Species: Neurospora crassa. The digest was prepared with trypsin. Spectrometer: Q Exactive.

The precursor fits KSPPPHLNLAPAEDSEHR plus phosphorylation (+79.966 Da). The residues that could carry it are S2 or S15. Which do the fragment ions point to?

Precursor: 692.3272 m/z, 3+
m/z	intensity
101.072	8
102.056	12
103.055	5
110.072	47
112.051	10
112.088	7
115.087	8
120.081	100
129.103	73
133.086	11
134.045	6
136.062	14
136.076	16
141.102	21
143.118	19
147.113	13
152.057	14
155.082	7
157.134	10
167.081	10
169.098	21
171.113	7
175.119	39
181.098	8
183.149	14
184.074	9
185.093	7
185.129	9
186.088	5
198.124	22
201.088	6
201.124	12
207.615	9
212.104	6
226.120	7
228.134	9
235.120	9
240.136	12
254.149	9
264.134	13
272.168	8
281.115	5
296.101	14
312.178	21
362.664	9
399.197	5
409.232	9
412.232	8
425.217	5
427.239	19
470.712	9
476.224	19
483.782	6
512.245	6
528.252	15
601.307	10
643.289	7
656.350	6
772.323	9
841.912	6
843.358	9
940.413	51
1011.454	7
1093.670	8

The modified site is S2, giving KS[+79.9663]PPPHLNLAPAEDSEHR. Looking at b8++ at 476.224, y4+ at 528.252 and y8+ at 940.413, the match is with S2, not with S15.

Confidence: 99%
Interpreted peaks: y8+ (940.413); imm. H (110.072); y1+ (175.119); b2-H3PO4+ (198.124); y2+ (312.178); b8++ (476.224); b8-H3PO4++ (427.239); y4+ (528.252); b2+ (296.101); APA internal (240.136); imm. E (102.056); y8++ (470.712); y6+ (772.323); b6++ (362.664); y7+ (843.358); y5+ (643.289); imm. R-NH3 (112.088); y9+ (1011.454); PPPHLN internal (656.350); b9-H3PO4++ (483.782); y15++ (841.912)